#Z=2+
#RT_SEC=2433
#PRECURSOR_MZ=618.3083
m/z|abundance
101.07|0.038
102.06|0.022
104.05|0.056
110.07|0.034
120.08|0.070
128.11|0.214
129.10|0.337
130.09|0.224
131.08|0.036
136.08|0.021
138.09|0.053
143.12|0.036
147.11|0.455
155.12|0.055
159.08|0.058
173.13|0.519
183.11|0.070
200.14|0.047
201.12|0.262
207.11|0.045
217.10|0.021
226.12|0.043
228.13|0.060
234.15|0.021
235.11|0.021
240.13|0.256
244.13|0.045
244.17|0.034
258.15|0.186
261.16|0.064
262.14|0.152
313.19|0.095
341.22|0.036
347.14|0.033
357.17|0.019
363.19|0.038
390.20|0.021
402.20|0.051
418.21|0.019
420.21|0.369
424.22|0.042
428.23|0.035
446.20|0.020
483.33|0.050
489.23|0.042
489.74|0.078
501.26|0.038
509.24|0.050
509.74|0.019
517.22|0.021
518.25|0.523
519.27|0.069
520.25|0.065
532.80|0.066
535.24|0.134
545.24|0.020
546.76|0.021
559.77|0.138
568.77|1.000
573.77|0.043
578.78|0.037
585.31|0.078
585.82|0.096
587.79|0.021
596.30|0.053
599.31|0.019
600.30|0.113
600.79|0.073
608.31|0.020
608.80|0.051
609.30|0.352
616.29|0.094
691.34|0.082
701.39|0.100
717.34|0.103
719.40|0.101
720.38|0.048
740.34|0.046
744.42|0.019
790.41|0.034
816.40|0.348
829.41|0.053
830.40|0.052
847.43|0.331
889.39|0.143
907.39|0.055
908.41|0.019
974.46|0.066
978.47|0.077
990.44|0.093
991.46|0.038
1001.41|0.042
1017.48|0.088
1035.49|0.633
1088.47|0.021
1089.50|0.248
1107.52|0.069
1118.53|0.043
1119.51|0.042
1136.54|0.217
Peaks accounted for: {"104.05": "Imm-M", "129.10": "y1-H2O+", "130.09": "y1-NH3+", "131.08": "internal-TG-CO", "147.11": "y1+", "159.08": "internal-TG", "173.13": "a2+", "183.11": "b2-H2O+", "201.12": "b2+", "240.13": "b3-H2O+", "244.13": "y2-H2O+", "258.15": "b3+", "262.14": "y2+", "347.14": "internal-TGMG", "363.19": "y3+", "402.20": "y4-H2O+", "418.21": "a5+", "420.21": "y4+", "424.22": "y8++", "428.23": "internal-GVRN[Deamidated]", "446.20": "b5+", "489.74": "y9++", "509.24": "y10-H2O++", "509.74": "y10-NH3++", "517.22": "y5-H2O+", "518.25": "y10++", "535.24": "y5+", "559.77": "y11-H2O++", "568.77": "y11++", "609.30": "precursor-H2O++", "691.34": "y6+", "790.41": "y7+", "816.40": "b8+", "829.41": "y8-H2O+", "830.40": "y8-NH3+", "847.43": "y8+", "978.47": "y9+", "1017.48": "y10-H2O+", "1035.49": "y10+", "1089.50": "b11+", "1118.53": "y11-H2O+", "1119.51": "y11-NH3+", "1136.54": "y11+"}
Best hit: VTGMGVRN[Deamidated]GTDK
Estimated confidence: secure, 99%
PTMs: deamidation on N8
Elemental formula: C49H86N16O19S
Calculated mass: 1234.5976 Da
Precursor mass error: +3.6 ppm

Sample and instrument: organism=Homo sapiens. Experimental condition: material: colorectal tissue, microdissected cells (FFPE); clinical group: normal mucosa. Enzymatic digestion was performed using trypsin. The fragments were produced by HCD.